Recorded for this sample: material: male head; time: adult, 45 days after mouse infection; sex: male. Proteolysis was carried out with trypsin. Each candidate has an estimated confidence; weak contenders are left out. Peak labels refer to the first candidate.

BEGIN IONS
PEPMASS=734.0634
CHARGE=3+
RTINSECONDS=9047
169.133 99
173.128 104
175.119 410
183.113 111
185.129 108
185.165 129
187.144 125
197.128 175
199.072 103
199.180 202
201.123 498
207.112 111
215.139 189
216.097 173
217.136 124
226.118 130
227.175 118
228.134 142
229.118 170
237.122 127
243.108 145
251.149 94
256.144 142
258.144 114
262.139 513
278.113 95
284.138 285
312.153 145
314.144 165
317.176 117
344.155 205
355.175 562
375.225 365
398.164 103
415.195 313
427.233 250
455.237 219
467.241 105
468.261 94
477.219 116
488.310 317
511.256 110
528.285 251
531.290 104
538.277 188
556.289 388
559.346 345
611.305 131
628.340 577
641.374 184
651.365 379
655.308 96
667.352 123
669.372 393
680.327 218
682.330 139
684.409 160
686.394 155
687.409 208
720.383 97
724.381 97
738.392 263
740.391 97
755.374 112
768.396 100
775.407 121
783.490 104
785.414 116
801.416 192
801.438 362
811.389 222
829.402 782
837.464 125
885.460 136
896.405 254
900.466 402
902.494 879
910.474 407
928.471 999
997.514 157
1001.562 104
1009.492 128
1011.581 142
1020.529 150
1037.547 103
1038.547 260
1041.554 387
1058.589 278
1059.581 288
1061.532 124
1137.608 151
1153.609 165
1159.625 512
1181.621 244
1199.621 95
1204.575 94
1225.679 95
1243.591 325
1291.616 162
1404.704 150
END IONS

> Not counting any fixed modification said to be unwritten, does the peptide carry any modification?
Yes. Reportable: carbamidomethylation on C7.

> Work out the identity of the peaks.
262.139 = y2 +DK, 375.225 = y3 +I, 488.310 = y4 +L, 559.346 = y5 +A, 687.409 = y6 +Q, 801.438 = y7 +N, 902.494 = y8 +T, 1001.562 = y9 +V, 1058.589 = y10 +G, 1159.625 = y11 +T, 686.394 = y13++ +VL, 455.237 = b4, 556.289 = b5 +T, 669.372 = b6 +I, 829.402 = b7 +C[Carbamidomethyl], 928.471 = b8 +V, 1041.554 = b9 +L, 1199.621 = b11 +TG, 885.460 = y8-NH3, 628.340 = y12-NH3++, 538.277 = b5-H2O, 651.365 = b6-H2O, 811.389 = b7-H2O, 910.474 = b8-H2O, 1181.621 = b11-H2O, 641.374 = a6, 173.128 = internal-VT-CO, 183.113 = internal-VT-H2O, 185.129 = internal-AL, 187.144 = internal-TI-CO, 197.128 = internal-TI-H2O, 199.180 = internal-LI-CO, 201.123 = internal-VT, 215.139 = internal-TI, 216.097 = internal-TN, 227.175 = internal-LI, 229.118 = internal-ID, 243.108 = internal-NQ, 251.149 = internal-LH, 258.144 = internal-TGV, 314.144 = internal-NQA, 344.155 = internal-TNQ, 415.195 = internal-TNQA, 427.233 = internal-NQAL

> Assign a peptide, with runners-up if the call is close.
FGLHTIC[Carbamidomethyl]VLTGVTNQALIDK
Estimated confidence: very strong, 99%
Alternatives: none found

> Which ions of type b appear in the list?
b4, b5, b6, b7, b8, b9 and b11.

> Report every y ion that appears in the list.
y2, y3, y4, y5, y6, y7, y8, y9, y10, y11 and y13.

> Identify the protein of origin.
Putative phosphoglycolate/pyridoxal phosphate phosphatase (A0A3Q0KDU9), residues 245 to 264 (other genes whose proteins hold it: 1).

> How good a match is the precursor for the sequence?
By calculation the m/z is 734.0647, which means an error of -1.7 ppm.